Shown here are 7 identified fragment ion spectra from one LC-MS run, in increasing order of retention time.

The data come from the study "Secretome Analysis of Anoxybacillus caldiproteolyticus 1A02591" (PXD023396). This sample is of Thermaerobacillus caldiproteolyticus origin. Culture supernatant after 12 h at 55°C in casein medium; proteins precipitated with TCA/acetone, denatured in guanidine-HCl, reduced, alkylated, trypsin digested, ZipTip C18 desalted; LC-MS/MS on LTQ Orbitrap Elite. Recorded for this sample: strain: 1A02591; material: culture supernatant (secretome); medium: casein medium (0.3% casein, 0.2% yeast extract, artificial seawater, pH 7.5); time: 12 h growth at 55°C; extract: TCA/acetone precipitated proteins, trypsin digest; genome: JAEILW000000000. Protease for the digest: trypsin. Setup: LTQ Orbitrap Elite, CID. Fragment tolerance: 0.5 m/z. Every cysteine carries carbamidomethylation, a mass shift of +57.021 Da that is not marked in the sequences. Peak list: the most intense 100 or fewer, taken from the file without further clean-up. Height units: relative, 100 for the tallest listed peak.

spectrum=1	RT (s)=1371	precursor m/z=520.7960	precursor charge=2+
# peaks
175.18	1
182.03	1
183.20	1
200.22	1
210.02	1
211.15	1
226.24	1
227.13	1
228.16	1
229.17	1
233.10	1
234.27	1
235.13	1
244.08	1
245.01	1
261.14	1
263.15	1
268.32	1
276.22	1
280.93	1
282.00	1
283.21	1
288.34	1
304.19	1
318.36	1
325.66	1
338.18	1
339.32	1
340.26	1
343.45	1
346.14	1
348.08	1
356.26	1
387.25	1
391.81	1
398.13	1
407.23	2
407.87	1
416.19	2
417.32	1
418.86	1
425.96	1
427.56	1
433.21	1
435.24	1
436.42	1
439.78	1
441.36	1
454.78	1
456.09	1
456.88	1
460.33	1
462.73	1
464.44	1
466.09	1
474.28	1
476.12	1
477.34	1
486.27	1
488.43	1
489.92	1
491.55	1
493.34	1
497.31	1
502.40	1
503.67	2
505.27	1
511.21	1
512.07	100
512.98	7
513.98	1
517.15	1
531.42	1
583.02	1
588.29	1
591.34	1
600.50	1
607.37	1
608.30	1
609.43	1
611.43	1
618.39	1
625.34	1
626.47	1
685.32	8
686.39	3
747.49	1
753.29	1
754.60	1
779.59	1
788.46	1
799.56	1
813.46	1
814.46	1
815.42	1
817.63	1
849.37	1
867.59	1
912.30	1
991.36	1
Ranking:
1. QVKPGDQLR, probable
Share of listed intensity explained: 76%
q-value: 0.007
From protein: 3-hydroxyacyl-[acyl-carrier-protein] dehydratase FabZ (fabZ, A0A7V9Z5N6)
Residues: 96-104
Taxon: Thermaerobacillus caldiproteolyticus
Measured neutral mass: 1039.577 Da
Ions assigned: 416.19 (y3 +QLR), 685.32 (y6 +PGD), 512.07 (prec-H2O++), 417.32 (y3 iso1), 686.39 (y6 iso1)

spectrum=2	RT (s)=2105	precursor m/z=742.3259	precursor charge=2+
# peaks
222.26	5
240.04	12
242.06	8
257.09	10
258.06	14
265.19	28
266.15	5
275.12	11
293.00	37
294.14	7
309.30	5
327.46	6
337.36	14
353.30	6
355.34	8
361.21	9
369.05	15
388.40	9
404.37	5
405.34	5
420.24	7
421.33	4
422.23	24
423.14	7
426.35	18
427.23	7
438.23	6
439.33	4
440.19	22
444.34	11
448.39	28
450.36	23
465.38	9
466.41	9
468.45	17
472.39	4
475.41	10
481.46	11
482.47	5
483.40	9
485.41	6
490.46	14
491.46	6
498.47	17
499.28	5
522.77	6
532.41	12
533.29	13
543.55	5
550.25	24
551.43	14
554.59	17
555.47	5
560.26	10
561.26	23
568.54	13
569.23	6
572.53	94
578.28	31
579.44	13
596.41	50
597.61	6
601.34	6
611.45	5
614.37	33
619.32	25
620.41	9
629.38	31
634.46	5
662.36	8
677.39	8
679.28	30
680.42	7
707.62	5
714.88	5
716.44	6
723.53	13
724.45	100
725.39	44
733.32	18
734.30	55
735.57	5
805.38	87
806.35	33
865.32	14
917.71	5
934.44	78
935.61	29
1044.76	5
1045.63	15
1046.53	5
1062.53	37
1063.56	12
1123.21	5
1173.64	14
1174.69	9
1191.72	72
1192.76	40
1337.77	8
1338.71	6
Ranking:
1. YEEQEADEETLK, confident
Share of listed intensity explained: 43%
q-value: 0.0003
From protein: Polyribonucleotide nucleotidyltransferase (pnp, A0A7V9Z4M6)
Residues: 281-292
Taxon: Thermaerobacillus caldiproteolyticus
Measured neutral mass: 1482.637 Da
Ions assigned: 361.21 (y3 +TLK), 619.32 (y5 +EE), 734.30 (y6 +D), 805.38 (y7 +A), 934.44 (y8 +E), 1062.53 (y9 +Q), 1191.72 (y10 +E), 596.41 (y10++), 293.00 (b2 +YE), 422.23 (b3 +E), 550.25 (b4 +Q), 679.28 (b5 +E), 865.32 (b7 +AD), 601.34 (y5-H2O), 716.44 (y6-H2O), 275.12 (b2-H2O), 533.29 (b4-NH3), 662.36 (b5-NH3), 265.19 (a2), 423.14 (b3 iso1), 620.41 (y5 iso1), 680.42 (b5 iso1), 806.35 (y7 iso1), 935.61 (y8 iso1), 1063.56 (y9 iso1), 1192.76 (y10 iso1)

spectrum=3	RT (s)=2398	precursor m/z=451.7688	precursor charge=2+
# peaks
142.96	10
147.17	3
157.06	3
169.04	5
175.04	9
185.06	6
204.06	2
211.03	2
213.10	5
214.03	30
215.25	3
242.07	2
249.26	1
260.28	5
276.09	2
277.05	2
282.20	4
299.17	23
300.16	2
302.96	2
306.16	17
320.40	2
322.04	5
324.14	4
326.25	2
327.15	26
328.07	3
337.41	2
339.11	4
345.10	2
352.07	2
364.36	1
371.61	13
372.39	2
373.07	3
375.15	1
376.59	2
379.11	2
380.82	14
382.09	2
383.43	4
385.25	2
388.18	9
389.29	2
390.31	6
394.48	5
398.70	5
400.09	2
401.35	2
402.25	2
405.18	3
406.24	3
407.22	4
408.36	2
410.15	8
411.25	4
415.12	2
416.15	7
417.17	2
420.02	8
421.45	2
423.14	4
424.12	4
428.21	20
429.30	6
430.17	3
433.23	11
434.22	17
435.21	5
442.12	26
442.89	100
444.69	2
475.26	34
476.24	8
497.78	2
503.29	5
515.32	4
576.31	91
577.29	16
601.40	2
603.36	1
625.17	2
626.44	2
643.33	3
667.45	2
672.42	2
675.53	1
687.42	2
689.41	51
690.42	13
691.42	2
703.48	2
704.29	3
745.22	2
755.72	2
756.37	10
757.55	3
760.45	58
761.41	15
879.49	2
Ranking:
1. AAALTSQLK, confident
Share of listed intensity explained: 66%
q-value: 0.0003
From protein: Coenzyme A biosynthesis bifunctional protein CoaBC (coaBC, A0A7W0BXY1)
Residues: 20-28
Taxon: Thermaerobacillus caldiproteolyticus
Measured neutral mass: 901.523 Da
Ions assigned: 147.17 (y1 +K), 260.28 (y2 +L), 388.18 (y3 +Q), 475.26 (y4 +S), 576.31 (y5 +T), 689.41 (y6 +L), 760.45 (y7 +A), 380.82 (y7++), 142.96 (b2 +AA), 214.03 (b3 +A), 327.15 (b4 +L), 428.21 (b5 +T), 515.32 (b6 +S), 643.33 (b7 +Q), 756.37 (b8 +L), 410.15 (b5-H2O), 299.17 (a4), 442.89 (prec-H2O++), 389.29 (y3 iso1), 429.30 (b5 iso1), 476.24 (y4 iso1), 577.29 (y5 iso1), 690.42 (y6 iso1), 757.55 (b8 iso1), 761.41 (y7 iso1)

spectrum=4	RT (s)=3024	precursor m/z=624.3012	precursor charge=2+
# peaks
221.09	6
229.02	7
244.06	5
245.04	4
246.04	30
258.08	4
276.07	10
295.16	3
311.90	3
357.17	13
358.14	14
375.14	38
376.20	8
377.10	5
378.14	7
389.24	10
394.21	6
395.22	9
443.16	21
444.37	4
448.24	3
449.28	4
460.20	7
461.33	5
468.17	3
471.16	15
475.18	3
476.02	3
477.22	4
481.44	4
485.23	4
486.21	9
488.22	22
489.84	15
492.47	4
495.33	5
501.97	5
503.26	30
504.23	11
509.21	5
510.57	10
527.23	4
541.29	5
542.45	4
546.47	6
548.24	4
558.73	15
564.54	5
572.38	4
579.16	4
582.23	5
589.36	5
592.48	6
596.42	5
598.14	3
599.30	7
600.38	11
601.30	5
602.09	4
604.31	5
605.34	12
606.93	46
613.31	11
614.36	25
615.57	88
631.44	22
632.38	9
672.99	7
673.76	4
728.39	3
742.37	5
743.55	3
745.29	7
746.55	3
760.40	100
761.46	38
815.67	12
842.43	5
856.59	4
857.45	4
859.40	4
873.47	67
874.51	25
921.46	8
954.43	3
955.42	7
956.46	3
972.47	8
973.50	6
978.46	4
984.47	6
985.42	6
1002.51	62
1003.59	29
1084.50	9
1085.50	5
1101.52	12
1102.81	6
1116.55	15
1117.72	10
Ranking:
1. MNELEQNLEK, confident
Share of listed intensity explained: 70%
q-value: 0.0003
From protein: Aminopeptidase (HNR31_001884, A0A7W0C037)
Residues: 1-10
Taxon: Thermaerobacillus caldiproteolyticus
Measured neutral mass: 1246.588 Da
Ions assigned: 276.07 (y2 +EK), 389.24 (y3 +L), 503.26 (y4 +N), 631.44 (y5 +Q), 760.40 (y6 +E), 873.47 (y7 +L), 1002.51 (y8 +E), 1116.55 (y9 +N), 558.73 (y9++), 246.04 (b2 +MN), 375.14 (b3 +E), 488.22 (b4 +L), 745.29 (b6 +EQ), 859.40 (b7 +N), 972.47 (b8 +L), 1101.52 (b9 +E), 485.23 (y4-H2O), 486.21 (y4-NH3), 613.31 (y5-H2O), 614.36 (y5-NH3), 742.37 (y6-H2O), 984.47 (y8-H2O), 229.02 (b2-NH3), 357.17 (b3-H2O), 358.14 (b3-NH3), 471.16 (b4-NH3), 599.30 (b5-H2O), 728.39 (b6-NH3), 842.43 (b7-NH3), 954.43 (b8-H2O), 955.42 (b8-NH3), 1084.50 (b9-NH3), 460.20 (a4), 615.57 (prec-H2O++), 376.20 (b3 iso1), 504.23 (y4 iso1), 632.38 (y5 iso1), 761.46 (y6 iso1), 874.51 (y7 iso1), 956.46 (b8-NH3 iso1), 973.50 (b8 iso1), 1003.59 (y8 iso1), 1085.50 (b9-NH3 iso1), 1117.72 (y9 iso1)

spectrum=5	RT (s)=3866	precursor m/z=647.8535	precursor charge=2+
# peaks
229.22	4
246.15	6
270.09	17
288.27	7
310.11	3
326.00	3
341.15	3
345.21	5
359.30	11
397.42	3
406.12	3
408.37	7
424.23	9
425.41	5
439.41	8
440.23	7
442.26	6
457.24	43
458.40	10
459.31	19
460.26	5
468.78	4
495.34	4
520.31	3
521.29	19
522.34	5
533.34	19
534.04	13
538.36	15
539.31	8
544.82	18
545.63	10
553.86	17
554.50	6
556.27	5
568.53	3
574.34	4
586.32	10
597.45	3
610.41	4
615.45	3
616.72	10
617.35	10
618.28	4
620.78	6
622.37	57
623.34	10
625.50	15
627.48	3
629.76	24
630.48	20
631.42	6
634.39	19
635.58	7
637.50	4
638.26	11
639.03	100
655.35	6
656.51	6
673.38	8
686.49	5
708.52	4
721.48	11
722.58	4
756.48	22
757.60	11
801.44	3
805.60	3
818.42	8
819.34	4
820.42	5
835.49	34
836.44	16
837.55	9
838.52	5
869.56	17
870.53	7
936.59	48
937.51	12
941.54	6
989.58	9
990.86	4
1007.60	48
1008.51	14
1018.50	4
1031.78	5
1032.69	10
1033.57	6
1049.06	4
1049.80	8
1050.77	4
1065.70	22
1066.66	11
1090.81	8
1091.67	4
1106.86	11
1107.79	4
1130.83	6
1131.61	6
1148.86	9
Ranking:
1. TSVATNVYNVVK, confident
Share of listed intensity explained: 42%
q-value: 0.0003
From protein: nicotinate phosphoribosyltransferase (HNR31_000597, A0A7V9Z4G4)
Residues: 126-137
Taxon: Thermaerobacillus caldiproteolyticus
Measured neutral mass: 1293.692 Da
Ions assigned: 246.15 (y2 +VK), 345.21 (y3 +V), 459.31 (y4 +N), 622.37 (y5 +Y), 721.48 (y6 +V), 835.49 (y7 +N), 936.59 (y8 +T), 468.78 (y8++), 1007.60 (y9 +A), 553.86 (y10++ +V), 288.27 (b3 +TSV), 359.30 (b4 +A), 574.34 (b6 +TN), 673.38 (b7 +V), 229.22 (y2-NH3), 989.58 (y9-H2O), 270.09 (b3-H2O), 341.15 (b4-H2O), 556.27 (b6-H2O), 655.35 (b7-H2O), 818.42 (b8-H2O or y7-NH3), 639.03 (prec-H2O++), 623.34 (y5 iso1), 722.58 (y6 iso1), 937.51 (y8 iso1), 1008.51 (y9 iso1)

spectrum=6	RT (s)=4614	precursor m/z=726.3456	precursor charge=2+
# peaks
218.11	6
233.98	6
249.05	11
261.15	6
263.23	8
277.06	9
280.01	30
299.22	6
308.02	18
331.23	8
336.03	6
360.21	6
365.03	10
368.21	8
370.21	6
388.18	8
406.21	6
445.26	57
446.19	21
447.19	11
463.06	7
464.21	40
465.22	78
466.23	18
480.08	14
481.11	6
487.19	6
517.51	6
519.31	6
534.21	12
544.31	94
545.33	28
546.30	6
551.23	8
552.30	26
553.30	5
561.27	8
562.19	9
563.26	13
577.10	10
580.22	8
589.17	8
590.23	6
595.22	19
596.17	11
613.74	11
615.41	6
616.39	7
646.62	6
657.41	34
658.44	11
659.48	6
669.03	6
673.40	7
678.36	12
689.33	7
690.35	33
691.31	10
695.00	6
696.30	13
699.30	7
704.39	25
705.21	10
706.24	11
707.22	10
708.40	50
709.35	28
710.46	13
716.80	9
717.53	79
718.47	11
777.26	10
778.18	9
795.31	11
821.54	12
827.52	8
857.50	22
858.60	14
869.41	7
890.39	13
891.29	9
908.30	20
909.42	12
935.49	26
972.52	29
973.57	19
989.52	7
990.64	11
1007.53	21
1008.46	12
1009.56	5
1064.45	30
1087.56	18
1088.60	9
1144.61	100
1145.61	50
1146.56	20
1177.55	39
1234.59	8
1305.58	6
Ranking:
1. CFGDDEAIVGGIAK, confident
Share of listed intensity explained: 54%
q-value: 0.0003
From protein: Acetyl-coenzyme A carboxylase carboxyl transferase subunit alpha (accA, A0A7W0BYT4)
Residues: 90-103
Taxon: Thermaerobacillus caldiproteolyticus
Measured neutral mass: 1450.677 Da
Ions assigned: 218.11 (y2 +AK), 331.23 (y3 +I), 388.18 (y4 +G), 445.26 (y5 +G), 544.31 (y6 +V), 657.41 (y7 +I), 857.50 (y9 +EA), 972.52 (y10 +D), 1087.56 (y11 +D), 1144.61 (y12 +G), 308.02 (b2 +CF), 365.03 (b3 +G), 480.08 (b4 +D), 595.22 (b5 +D), 795.31 (b7 +EA), 908.30 (b8 +I), 1007.53 (b9 +V), 1064.45 (b10 +G), 1234.59 (b12 +GI), 1305.58 (b13 +A), 370.21 (y4-H2O), 577.10 (b5-H2O), 706.24 (b6-H2O), 777.26 (b7-H2O), 890.39 (b8-H2O), 989.52 (b9-H2O), 280.01 (a2), 696.30 (a6), 717.53 (prec-H2O++), 446.19 (y5 iso1), 481.11 (b4 iso1), 545.33 (y6 iso1), 658.44 (y7 iso1), 858.60 (y9 iso1), 891.29 (b8-H2O iso1), 909.42 (b8 iso1), 973.57 (y10 iso1), 1008.46 (b9 iso1), 1088.60 (y11 iso1), 1145.61 (y12 iso1)

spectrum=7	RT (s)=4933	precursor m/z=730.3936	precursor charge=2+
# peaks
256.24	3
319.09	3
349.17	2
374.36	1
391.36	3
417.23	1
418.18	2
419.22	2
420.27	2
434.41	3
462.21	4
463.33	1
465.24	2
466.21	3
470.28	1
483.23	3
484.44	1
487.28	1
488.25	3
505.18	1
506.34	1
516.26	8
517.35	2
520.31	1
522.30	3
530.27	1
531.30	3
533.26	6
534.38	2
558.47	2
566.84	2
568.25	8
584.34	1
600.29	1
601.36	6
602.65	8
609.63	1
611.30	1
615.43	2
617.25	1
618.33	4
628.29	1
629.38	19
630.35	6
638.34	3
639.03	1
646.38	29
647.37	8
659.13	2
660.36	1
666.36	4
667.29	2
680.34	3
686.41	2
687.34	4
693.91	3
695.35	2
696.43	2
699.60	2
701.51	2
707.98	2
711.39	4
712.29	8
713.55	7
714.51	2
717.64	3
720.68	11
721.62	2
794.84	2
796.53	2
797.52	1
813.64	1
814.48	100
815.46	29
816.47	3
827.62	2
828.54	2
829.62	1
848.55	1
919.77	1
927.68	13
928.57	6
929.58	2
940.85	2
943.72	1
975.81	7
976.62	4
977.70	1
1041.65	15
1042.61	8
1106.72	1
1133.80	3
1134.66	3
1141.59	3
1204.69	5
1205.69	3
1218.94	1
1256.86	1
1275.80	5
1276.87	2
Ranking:
1. AIAYNIPGEIVDGK, confident
Share of listed intensity explained: 61%
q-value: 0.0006
From protein: Pyruvate dehydrogenase E1 component alpha subunit (HNR31_002864, A0A7W0C0W6)
Residues: 203-216
Taxon: Thermaerobacillus caldiproteolyticus
Measured neutral mass: 1458.773 Da
Ions assigned: 319.09 (y3 +DGK), 418.18 (y4 +V), 531.30 (y5 +I), 814.48 (y8 +PGE), 927.68 (y9 +I), 1041.65 (y10 +N), 1204.69 (y11 +Y), 1275.80 (y12 +A), 256.24 (b3 +AIA), 419.22 (b4 +Y), 533.26 (b5 +N), 646.38 (b6 +I), 1042.61 (b10), 1141.59 (b11 +V), 796.53 (y8-H2O), 516.26 (b5-NH3), 629.38 (b6-NH3), 391.36 (a4), 618.33 (a6), 517.35 (b5-NH3 iso1), 534.38 (b5 iso1), 630.35 (b6-NH3 iso1), 647.37 (b6 iso1), 815.46 (y8 iso1), 928.57 (y9 iso1), 1205.69 (y11 iso1), 1276.87 (y12 iso1)